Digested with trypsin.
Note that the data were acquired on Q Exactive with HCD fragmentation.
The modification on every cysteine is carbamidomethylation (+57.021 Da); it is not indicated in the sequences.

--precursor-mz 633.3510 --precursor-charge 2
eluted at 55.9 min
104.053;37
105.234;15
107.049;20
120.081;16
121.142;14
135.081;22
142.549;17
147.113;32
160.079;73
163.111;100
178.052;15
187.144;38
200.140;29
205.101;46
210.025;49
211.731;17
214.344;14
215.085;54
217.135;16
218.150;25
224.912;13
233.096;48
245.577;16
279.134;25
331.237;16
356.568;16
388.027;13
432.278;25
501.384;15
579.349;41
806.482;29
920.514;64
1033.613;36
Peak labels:
  104.05 imm(M)
  120.08 imm(F)
  147.11 y1
  200.14 y2-18
  205.10 a2
  215.09 b2-18
  218.15 y2
  233.10 b2
  331.24 y3
  432.28 y4
  579.35 y5
  806.48 y7
  920.51 y8
  1033.61 y9
Best candidate: MTLNNIFTIAK [0.99]
Mods: none
Chemical formula: C57H96N14O16S
Theoretical neutral mass: 1264.6849 Da
Mass error: +2.0 ppm
Backbone bonds with an ion: 8 of 10
Observed mass: 1264.687 Da
Order not fixed by the main ion series: M1-T2, N5-I6